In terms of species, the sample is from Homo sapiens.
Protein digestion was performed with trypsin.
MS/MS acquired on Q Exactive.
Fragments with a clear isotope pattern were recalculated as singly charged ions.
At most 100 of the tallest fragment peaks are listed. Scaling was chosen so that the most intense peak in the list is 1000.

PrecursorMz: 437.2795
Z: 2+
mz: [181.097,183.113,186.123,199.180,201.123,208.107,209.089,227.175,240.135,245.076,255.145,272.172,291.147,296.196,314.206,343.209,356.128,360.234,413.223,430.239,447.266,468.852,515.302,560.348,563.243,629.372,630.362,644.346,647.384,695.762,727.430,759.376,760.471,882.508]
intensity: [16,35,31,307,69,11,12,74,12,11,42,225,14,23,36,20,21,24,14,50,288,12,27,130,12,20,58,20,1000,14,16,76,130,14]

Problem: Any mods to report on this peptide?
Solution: No, none.

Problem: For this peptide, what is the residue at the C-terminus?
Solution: R, that is, arginine.

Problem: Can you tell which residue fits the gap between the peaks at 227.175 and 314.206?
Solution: Peak-to-peak difference 87.031; matches serine (S), residue mass 87.032.

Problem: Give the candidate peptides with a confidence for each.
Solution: LLSISGKR [high]

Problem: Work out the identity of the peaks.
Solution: 360.234 y3, 447.266 y4, 560.348 y5, 647.384 y6, 760.471 y7, 227.175 b2, 314.206 b3, 343.209 y3-17, 430.239 y4-17, 629.372 y6-18, 296.196 b3-18, 199.180 a2, 183.113 internal LS-18, 186.123 internal GK, 201.123 internal LS

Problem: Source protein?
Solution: Nucleophosmin (NPM1, P06748), residues 135 to 142.

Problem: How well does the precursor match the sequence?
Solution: Calc. m/z 437.2795, error +0.1 ppm.